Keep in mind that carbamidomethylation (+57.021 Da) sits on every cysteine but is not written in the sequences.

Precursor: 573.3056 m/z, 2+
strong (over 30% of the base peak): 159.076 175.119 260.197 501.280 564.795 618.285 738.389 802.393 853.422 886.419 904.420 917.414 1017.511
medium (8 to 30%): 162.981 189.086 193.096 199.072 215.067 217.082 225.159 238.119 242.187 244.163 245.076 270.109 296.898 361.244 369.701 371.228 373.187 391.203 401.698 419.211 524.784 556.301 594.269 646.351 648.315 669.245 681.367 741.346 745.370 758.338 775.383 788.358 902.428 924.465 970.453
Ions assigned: 260.197: y2, 775.383: y6, 904.420: y7, 1017.511: y8, 242.187: b2, 371.228: b3, 886.419: b7, 225.159: b2-NH3, 564.795: parent-NH3++
Top hit: KLEEEEQIK
Certainty: 0.99
Modifications: none
Formula: C49H84N12O19
Calculated monoisotopic mass: 1144.5976 Da
Mass error: -0.8 ppm
Explained intensity: 27%
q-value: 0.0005
Source protein: Succinyl-CoA ligase beta subunit (sucC1, O67330)
Residues: 413-421
Taxon: Aquifex aeolicus
Precursor neutral mass: 1144.597 Da

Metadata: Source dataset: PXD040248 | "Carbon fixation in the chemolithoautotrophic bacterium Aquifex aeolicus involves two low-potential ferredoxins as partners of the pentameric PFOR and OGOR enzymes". Sample species: Aquifex aeolicus. Recorded for this sample: strain: VF5; material: cells; medium: SME mineral medium with thiosulfate under H2/CO2; time: late exponential phase; extract: total protein extract (5% SDS), S-Trap digestion. The peptides come from proteins digested with trypsin. The mass spectrometer used was Q Exactive, with HCD as the fragmentation method.